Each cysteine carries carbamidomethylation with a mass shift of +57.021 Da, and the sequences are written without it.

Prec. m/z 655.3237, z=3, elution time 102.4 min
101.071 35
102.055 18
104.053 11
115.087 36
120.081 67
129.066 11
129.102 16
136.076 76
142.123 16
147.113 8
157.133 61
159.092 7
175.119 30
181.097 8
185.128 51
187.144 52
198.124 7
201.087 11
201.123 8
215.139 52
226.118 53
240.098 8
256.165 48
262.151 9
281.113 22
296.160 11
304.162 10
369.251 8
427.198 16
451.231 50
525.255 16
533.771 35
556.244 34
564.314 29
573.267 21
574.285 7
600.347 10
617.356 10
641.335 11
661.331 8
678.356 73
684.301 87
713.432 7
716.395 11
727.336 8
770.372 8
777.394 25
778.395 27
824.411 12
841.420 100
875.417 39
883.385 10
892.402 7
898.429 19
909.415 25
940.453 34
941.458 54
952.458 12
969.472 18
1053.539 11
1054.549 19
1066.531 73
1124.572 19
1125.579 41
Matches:
* ITPPTMEQPQYNIFER (confidence 99%)
Formula: C88H134N22O27S | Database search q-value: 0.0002 | Neutral mass: 1962.949 Da
Ion assignments: 101.071 imm(Q) | 102.055 imm(E) | 104.053 imm(M) | 120.081 imm(F) | 136.076 imm(Y) | 175.119 y1 | 187.144 a2 | 215.139 b2 | 226.118 y3^2 | 296.160 internal TPP | 304.162 y2 | 427.198 internal PPTM | 451.231 y3 | 525.255 y8-NH3^2 | 533.771 y8^2 | 556.244 internal PPTME | 564.314 y4 | 641.335 b6 | 661.331 y5-NH3 | 678.356 y5 | 684.301 internal PPTMEQ | 770.372 b7 | 841.420 y6 | 875.417 y14^2 | 898.429 b8 | 952.458 y7-NH3 | 969.472 y7 | 1066.531 y8
Likely also present: AIALYCELISR, 2+, precursor 654.85. Ions: 185.128 b2 | 256.165 b3 | 262.151 y2 | 369.251 b4 | 777.394 y6 | 940.453 y7 | 1053.539 y8 | 1124.572 y9

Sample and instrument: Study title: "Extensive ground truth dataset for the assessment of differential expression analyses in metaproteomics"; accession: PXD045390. Digested with trypsin. Spectra from Orbitrap Exploris 480, fragmentation method HCD.